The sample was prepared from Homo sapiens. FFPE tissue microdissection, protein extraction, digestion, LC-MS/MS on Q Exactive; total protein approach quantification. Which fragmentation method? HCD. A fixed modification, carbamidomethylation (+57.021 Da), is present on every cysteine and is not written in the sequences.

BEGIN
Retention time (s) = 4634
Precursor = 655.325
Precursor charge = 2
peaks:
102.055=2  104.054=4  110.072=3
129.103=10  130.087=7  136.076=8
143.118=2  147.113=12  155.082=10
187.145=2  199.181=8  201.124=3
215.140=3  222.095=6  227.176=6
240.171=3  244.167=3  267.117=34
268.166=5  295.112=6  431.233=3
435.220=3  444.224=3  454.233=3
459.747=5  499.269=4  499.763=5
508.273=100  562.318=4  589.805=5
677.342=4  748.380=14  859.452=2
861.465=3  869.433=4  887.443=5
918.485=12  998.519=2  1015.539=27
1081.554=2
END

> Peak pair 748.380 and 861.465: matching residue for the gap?
The match is leucine or isoleucine (L/I): gap 113.085, residue mass 113.084.

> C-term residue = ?
K (lysine).

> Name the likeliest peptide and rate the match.
MYPGIADRMQK
Probability: 0.99
Also possible: none

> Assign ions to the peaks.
[(147.113, "y1"), (562.318, "y4"), (677.342, "y5"), (748.380, "y6"), (861.465, "y7"), (431.233, "y7^2"), (918.485, "y8"), (459.747, "y8^2"), (1015.539, "y9"), (508.273, "y9^2"), (589.805, "y10^2"), (295.112, "b2"), (129.103, "y1-H2O"), (130.087, "y1-NH3"), (998.519, "y9-NH3"), (499.269, "y9-H2O^2"), (499.763, "y9-NH3^2"), (267.117, "a2"), (155.082, "int(PG)"), (268.166, "int(PGI)"), (454.233, "int(PGIAD)"), (104.054, "imm M"), (136.076, "imm Y")]

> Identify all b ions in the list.
b2.

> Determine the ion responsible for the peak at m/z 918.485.
That's y8 at m/z 918.485, in other words the last 8 residues (GIADRMQK), charge 1+.

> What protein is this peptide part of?
Actin, cytoplasmic 2 (ACTG1, P63261), residues 305 to 315 (other genes whose proteins hold it: 6).

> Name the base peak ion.
m/z 508.273 is identified as y9^2, representing the last 9 residues (PGIADRMQK), charge 2+.